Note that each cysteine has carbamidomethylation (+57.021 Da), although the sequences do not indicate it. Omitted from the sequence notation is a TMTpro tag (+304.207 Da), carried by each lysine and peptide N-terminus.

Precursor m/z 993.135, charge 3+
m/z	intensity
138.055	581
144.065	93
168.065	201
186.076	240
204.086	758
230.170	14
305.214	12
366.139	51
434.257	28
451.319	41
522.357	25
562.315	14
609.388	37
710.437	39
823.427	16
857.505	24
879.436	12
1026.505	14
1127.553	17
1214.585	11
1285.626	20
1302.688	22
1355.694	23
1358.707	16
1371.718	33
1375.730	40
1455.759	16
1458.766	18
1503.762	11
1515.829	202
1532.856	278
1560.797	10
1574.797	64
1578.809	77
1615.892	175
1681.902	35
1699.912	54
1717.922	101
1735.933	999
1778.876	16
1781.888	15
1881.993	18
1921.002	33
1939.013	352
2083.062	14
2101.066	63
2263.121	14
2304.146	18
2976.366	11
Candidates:
1) EQN[+1444.5339]FTSAK (confidence 0.90)
Mods: an N-glycan of composition HexNAc4Hex3Fuc1 on N3; Molecular formula: C111[13C]14H203N17[15N]4O60; Theoretical neutral mass: 2976.3830 Da; Matched intensity: 78%; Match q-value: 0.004; Protein's organism: Rattus norvegicus; Stretches of unproven order: none
Peak identities: 138.055 = HexNAc fragment; 144.065 = HexNAc fragment; 168.065 = HexNAc-2H2O; 186.076 = HexNAc-H2O; 204.086 = HexNAc; 305.214 = intact tag; 366.139 = HexHexNAc; 434.257 = b1+; 451.319 = y1+; 522.357 = y2+; 562.315 = b2+; 609.388 = y3+; 710.437 = y4+; 823.427 = b4+; 857.505 = y5+; 1532.856 = Y0+; 1735.933 = Y1+; 1881.993 = Y1+Fuc+; 1939.013 = Y2+; 2101.066 = Y3+; 2263.121 = Y4+

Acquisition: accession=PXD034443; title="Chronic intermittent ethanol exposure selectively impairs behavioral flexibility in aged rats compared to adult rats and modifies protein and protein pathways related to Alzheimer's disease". Species: Rattus norvegicus. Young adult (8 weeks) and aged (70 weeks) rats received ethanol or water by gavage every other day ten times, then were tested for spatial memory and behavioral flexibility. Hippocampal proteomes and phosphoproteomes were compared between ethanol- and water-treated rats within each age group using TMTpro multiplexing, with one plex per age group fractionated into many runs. Protease: trypsin. The instrument in this experiment was Q Exactive HF.